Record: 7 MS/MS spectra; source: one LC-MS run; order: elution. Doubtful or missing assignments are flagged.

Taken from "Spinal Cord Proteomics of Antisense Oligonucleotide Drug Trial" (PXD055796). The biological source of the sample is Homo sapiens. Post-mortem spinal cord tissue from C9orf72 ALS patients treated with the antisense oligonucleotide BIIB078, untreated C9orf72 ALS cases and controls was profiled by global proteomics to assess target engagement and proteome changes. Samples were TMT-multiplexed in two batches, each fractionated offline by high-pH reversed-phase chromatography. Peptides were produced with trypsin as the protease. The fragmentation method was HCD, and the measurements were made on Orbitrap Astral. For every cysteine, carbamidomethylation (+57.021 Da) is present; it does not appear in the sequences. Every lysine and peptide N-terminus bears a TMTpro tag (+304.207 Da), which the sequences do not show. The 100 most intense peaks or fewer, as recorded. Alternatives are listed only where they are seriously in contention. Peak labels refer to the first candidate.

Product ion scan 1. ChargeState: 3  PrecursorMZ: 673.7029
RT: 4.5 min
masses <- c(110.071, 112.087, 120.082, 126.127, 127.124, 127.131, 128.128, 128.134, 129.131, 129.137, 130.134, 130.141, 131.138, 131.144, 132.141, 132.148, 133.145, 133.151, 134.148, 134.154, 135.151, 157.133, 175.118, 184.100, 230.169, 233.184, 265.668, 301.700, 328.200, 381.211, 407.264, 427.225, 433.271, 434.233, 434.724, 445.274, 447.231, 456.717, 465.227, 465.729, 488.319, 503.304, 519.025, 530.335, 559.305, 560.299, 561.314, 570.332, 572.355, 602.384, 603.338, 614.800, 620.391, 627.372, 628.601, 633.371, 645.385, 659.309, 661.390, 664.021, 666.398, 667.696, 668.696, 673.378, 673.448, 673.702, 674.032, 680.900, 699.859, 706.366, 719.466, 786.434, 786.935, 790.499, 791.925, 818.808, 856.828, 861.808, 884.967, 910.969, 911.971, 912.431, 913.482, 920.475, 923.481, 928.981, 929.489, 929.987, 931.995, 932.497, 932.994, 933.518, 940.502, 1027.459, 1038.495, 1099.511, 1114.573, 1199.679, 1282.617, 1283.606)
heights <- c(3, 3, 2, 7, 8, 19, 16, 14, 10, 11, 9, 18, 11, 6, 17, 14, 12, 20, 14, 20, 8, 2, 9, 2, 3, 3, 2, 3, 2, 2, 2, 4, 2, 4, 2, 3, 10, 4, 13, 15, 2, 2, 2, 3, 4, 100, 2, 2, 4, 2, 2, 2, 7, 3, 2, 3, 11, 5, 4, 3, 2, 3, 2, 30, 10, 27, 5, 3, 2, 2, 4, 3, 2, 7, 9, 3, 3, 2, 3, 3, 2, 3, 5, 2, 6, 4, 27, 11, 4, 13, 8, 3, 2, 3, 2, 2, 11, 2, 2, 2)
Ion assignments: no assignments
Best hit: unknown

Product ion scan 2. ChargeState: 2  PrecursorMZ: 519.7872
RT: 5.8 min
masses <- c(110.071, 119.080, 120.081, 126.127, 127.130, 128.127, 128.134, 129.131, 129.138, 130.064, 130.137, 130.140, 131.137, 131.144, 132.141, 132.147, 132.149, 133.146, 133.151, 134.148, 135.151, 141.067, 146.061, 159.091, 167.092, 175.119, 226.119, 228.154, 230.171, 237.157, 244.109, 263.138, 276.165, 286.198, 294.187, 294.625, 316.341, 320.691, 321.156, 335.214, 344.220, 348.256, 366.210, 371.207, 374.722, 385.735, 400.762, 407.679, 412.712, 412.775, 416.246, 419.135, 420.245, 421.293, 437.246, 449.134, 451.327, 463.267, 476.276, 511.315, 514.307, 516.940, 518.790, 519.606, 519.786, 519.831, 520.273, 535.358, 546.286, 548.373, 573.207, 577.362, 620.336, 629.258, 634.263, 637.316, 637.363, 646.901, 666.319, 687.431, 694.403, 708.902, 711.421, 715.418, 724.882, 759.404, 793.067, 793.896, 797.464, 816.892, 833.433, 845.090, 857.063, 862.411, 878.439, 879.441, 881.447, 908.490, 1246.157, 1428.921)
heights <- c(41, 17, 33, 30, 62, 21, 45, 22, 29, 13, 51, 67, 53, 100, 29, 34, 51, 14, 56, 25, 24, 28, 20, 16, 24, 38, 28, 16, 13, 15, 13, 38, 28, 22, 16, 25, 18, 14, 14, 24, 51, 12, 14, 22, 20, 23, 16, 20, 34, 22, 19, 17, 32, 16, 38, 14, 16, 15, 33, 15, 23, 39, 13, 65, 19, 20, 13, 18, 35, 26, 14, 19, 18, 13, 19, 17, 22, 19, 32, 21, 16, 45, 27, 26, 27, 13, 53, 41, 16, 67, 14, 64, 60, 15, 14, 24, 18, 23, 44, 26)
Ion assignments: no assignments
Best hit: no reliable match

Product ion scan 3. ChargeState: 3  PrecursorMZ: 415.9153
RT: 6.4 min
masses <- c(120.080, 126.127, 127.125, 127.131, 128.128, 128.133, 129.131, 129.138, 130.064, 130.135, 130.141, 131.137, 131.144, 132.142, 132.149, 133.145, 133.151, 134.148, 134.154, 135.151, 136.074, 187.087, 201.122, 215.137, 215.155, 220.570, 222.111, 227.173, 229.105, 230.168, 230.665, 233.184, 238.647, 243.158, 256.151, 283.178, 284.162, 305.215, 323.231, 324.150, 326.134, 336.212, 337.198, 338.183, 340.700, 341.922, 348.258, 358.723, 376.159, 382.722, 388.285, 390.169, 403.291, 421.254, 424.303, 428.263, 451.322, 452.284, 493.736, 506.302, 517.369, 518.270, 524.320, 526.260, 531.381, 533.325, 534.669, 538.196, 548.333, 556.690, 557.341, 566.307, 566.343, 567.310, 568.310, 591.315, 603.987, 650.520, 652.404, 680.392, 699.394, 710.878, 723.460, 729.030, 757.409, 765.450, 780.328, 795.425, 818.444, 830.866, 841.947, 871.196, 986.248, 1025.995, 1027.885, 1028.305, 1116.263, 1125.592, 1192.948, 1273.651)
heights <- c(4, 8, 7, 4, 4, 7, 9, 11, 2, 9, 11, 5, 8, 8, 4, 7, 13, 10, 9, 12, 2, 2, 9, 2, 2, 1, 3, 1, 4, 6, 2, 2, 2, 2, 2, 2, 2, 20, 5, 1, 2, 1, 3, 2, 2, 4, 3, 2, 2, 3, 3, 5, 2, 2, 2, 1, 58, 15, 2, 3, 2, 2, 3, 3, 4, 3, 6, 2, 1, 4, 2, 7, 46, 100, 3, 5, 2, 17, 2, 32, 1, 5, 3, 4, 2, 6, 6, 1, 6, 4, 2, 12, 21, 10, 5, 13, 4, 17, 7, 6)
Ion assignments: no assignments
Best hit: unassigned

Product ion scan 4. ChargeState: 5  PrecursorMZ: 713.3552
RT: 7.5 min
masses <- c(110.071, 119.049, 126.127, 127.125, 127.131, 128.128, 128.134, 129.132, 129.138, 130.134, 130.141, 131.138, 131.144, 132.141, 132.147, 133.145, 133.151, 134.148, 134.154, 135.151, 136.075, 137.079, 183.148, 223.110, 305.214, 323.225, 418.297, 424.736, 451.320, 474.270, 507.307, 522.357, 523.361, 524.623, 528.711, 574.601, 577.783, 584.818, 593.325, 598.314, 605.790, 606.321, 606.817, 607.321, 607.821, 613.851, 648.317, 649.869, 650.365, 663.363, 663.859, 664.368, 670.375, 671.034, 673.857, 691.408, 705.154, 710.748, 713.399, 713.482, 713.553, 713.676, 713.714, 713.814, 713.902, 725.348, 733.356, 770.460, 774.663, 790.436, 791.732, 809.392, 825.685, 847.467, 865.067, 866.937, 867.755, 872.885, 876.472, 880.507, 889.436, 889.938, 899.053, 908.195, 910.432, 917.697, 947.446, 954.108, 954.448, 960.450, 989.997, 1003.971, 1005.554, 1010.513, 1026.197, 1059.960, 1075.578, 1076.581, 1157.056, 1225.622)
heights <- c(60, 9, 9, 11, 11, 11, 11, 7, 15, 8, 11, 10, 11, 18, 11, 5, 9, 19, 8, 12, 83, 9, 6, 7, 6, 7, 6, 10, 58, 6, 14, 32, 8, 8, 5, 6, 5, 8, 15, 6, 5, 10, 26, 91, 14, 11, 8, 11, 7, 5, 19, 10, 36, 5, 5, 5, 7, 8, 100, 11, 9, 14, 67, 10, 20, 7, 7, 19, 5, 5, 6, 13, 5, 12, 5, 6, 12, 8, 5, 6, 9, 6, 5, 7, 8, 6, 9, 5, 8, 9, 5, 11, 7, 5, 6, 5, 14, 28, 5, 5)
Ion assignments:
110.071 → imm. H
126.127 → tag reporter
127.125 → tag reporter
127.131 → tag reporter
128.128 → tag reporter
128.134 → tag reporter
129.132 → tag reporter
129.138 → tag reporter
130.134 → tag reporter
130.141 → tag reporter
131.138 → tag reporter
131.144 → tag reporter
132.141 → tag reporter
132.147 → tag reporter
133.145 → tag reporter
133.151 → tag reporter
134.148 → tag reporter
134.154 → tag reporter
135.151 → tag reporter
136.075 → imm. Y
137.079 → imm. Y 13C
305.214 → whole tag
451.320 → y1
507.307 → b2
522.357 → y2
523.361 → y2 13C
670.375 → b3
880.507 → b5
889.436 → b13^2
889.938 → b13^2 13C
1225.622 → b8
Best hit: TTYPIDETMIHNGPPHNSNFGYSYAK (strong)

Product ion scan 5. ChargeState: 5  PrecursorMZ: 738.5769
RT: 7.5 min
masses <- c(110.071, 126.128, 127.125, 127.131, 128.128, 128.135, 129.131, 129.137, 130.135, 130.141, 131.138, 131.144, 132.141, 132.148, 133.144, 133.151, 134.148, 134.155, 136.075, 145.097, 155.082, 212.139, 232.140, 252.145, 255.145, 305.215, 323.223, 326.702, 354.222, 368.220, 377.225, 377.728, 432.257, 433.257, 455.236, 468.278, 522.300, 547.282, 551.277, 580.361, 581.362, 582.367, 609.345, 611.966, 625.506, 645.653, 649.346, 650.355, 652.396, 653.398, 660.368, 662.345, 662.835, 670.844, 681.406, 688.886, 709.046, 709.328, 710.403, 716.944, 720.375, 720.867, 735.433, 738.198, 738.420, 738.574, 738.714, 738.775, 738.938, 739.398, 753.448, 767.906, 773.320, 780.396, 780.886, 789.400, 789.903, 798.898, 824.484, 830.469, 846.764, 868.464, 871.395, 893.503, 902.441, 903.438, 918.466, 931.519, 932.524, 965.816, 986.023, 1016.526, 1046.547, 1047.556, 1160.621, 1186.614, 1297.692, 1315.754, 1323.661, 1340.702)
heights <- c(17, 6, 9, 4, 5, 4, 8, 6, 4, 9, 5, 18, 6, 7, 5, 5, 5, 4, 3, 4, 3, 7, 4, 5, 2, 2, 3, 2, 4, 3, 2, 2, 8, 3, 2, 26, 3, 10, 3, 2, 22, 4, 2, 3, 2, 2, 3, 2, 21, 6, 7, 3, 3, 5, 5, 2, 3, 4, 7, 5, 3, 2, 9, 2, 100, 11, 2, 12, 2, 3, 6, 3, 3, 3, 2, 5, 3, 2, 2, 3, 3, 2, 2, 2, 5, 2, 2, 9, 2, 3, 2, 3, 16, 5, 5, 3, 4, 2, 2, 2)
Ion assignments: no assignments
Best hit: unassigned

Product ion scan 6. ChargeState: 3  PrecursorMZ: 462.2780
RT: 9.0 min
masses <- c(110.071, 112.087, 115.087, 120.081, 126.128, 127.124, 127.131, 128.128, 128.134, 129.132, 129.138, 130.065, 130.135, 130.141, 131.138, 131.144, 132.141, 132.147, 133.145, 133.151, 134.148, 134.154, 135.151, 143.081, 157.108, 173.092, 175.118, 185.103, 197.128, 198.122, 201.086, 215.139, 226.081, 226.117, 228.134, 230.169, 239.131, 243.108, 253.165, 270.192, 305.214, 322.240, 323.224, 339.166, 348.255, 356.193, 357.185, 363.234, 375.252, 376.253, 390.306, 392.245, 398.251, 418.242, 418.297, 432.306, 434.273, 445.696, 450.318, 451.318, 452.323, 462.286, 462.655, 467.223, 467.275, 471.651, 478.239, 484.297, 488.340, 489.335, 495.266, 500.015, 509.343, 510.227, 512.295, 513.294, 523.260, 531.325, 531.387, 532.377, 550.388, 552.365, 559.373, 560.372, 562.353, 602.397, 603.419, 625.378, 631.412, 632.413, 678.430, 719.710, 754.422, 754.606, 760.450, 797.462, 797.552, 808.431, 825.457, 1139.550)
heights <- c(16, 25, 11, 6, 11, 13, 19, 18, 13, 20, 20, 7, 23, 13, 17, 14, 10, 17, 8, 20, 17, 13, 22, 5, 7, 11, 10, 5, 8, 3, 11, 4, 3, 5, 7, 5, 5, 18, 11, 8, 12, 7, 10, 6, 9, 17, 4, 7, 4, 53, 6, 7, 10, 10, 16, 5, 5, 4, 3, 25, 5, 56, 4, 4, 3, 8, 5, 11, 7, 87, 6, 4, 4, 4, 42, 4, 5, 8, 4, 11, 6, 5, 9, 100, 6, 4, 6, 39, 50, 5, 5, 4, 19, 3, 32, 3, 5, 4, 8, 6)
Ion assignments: no assignments
Best hit: none found

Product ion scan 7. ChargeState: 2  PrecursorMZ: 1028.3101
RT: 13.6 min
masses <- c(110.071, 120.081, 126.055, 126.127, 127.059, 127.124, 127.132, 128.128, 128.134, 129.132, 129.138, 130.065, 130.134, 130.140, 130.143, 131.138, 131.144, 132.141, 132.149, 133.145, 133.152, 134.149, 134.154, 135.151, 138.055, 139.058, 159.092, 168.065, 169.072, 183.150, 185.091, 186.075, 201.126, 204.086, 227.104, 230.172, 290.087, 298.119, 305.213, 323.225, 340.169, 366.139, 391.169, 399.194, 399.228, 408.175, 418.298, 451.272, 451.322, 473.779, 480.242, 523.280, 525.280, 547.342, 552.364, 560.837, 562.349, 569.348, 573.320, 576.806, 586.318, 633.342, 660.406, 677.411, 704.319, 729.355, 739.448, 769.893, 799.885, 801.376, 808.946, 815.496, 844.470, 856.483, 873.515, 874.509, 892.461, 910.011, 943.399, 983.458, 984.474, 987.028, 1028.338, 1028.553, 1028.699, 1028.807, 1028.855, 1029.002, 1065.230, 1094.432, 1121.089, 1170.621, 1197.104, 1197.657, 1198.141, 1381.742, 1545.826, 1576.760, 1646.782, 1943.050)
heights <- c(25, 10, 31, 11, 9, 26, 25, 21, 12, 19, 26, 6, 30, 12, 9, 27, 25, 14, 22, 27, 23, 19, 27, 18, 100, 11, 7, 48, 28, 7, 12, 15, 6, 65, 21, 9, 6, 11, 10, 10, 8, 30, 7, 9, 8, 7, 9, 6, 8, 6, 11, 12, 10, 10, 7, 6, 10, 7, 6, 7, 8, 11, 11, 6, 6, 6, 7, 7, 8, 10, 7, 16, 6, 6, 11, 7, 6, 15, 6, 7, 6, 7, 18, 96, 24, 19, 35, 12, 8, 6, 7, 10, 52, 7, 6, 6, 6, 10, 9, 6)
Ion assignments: no assignments
Best hit: no reliable match